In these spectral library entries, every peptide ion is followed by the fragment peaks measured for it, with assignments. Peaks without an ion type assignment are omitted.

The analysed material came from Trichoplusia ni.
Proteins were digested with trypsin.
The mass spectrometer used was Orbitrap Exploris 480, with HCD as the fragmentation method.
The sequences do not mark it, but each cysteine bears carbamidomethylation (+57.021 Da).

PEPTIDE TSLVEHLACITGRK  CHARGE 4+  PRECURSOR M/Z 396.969
```text
* peak_mz = 129.102; height = 100; ann = y1-H2O+
* peak_mz = 133.043; height = 23; ann = C(cam) immonium
* peak_mz = 147.113; height = 18; ann = y1+
* peak_mz = 161.092; height = 57; ann = a2+
* peak_mz = 171.076; height = 12; ann = b2-H2O+
* peak_mz = 189.087; height = 25; ann = b2+
* peak_mz = 352.531; height = 18; ann = y9+++
* peak_mz = 360.235; height = 31; ann = y3+
* peak_mz = 366.177; height = 32; ann = internal-VEH
* peak_mz = 367.702; height = 10; ann = y6++
* peak_mz = 403.221; height = 11; ann = y7++
* peak_mz = 461.283; height = 82; ann = y4+
* peak_mz = 466.262; height = 18; ann = y12+++
* peak_mz = 479.263; height = 12; ann = internal-LVEH
* peak_mz = 528.293; height = 59; ann = y9++
* peak_mz = 574.367; height = 21; ann = y5+
* peak_mz = 583.809; height = 13; ann = y10-H2O++
* peak_mz = 592.813; height = 27; ann = y10++
* peak_mz = 642.350; height = 48; ann = y11++
* peak_mz = 698.894; height = 13; ann = y12++
* peak_mz = 734.399; height = 36; ann = y6+
* peak_mz = 805.436; height = 55; ann = y7+
* peak_mz = 918.518; height = 52; ann = y8+
```
Assignment confidence: 0.99

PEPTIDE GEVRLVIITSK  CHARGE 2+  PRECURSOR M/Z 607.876
```text
* peak_mz = 129.102; height = 64; ann = y1-H2O+
* peak_mz = 130.086; height = 34; ann = y1-NH3+
* peak_mz = 147.113; height = 64; ann = y1+
* peak_mz = 171.076; height = 4; ann = internal-TS-H2O
* peak_mz = 187.071; height = 7; ann = b2+
* peak_mz = 189.087; height = 5; ann = internal-TS
* peak_mz = 197.128; height = 4; ann = internal-IT-H2O
* peak_mz = 215.139; height = 7; ann = internal-IT
* peak_mz = 216.134; height = 20; ann = y2-H2O+
* peak_mz = 234.145; height = 63; ann = y2+
* peak_mz = 317.181; height = 6; ann = y3-H2O+
* peak_mz = 327.700; height = 5; ann = b6++
* peak_mz = 335.192; height = 56; ann = y3+
* peak_mz = 384.242; height = 4; ann = b7++
* peak_mz = 442.240; height = 6; ann = b4+
* peak_mz = 448.277; height = 15; ann = y4+
* peak_mz = 514.845; height = 30; ann = y9++
* peak_mz = 538.298; height = 5; ann = b5-NH3+
* peak_mz = 555.324; height = 6; ann = b5+
* peak_mz = 561.362; height = 4; ann = y5+
* peak_mz = 598.869; height = 16; ann = p-H2O++
* peak_mz = 626.394; height = 6; ann = a6+
* peak_mz = 637.368; height = 6; ann = b6-NH3+
* peak_mz = 654.394; height = 41; ann = b6+
* peak_mz = 739.483; height = 16; ann = a7+
* peak_mz = 750.450; height = 5; ann = b7-NH3+
* peak_mz = 767.477; height = 100; ann = b7+
* peak_mz = 852.566; height = 36; ann = a8+
* peak_mz = 880.561; height = 79; ann = b8+
* peak_mz = 953.616; height = 18; ann = a9+
* peak_mz = 963.599; height = 14; ann = b9-H2O+
* peak_mz = 981.607; height = 33; ann = b9+
* peak_mz = 1040.647; height = 14; ann = a10+
* peak_mz = 1050.631; height = 8; ann = b10-H2O+
* peak_mz = 1068.640; height = 18; ann = b10+
```
Assignment confidence: 0.99

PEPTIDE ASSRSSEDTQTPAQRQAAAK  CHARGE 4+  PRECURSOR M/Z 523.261
```text
* peak_mz = 129.102; height = 21; ann = y1-H2O+
* peak_mz = 130.086; height = 19; ann = y1-NH3+
* peak_mz = 131.082; height = 16; ann = a2+
* peak_mz = 147.113; height = 30; ann = y1+
* peak_mz = 159.076; height = 19; ann = b2+
* peak_mz = 218.150; height = 17; ann = y2+
* peak_mz = 230.114; height = 13; ann = internal-TQ
* peak_mz = 289.186; height = 7; ann = y3+
* peak_mz = 314.182; height = 11; ann = y9+++
* peak_mz = 422.244; height = 6; ann = y8++
* peak_mz = 452.193; height = 10; ann = b9-H2O++
* peak_mz = 461.203; height = 6; ann = b9++
* peak_mz = 462.258; height = 10; ann = y9-NH3++
* peak_mz = 470.769; height = 100; ann = y9++
* peak_mz = 521.293; height = 51; ann = y10++
* peak_mz = 548.280; height = 4; ann = a6+
* peak_mz = 576.272; height = 9; ann = b6+
* peak_mz = 576.319; height = 10; ann = y11-H2O++
* peak_mz = 576.812; height = 23; ann = y11-NH3++
* peak_mz = 585.323; height = 12; ann = y11++
* peak_mz = 635.847; height = 16; ann = y12++
* peak_mz = 644.386; height = 4; ann = y6+
* peak_mz = 644.655; height = 12; ann = y18+++
* peak_mz = 652.354; height = 5; ann = internal-PAQRQA
* peak_mz = 673.666; height = 14; ann = y19+++
* peak_mz = 677.326; height = 8; ann = a7+
* peak_mz = 693.362; height = 4; ann = y13++
* peak_mz = 705.315; height = 17; ann = b7+
* peak_mz = 772.442; height = 5; ann = y7+
* peak_mz = 820.343; height = 41; ann = b8+
* peak_mz = 843.479; height = 9; ann = y8+
* peak_mz = 903.382; height = 9; ann = b9-H2O+
* peak_mz = 921.393; height = 12; ann = b9+
* peak_mz = 936.946; height = 4; ann = b18++
* peak_mz = 940.531; height = 30; ann = y9+
* peak_mz = 1041.584; height = 6; ann = y10+
* peak_mz = 1049.451; height = 4; ann = b10+
```
Assignment confidence: 0.99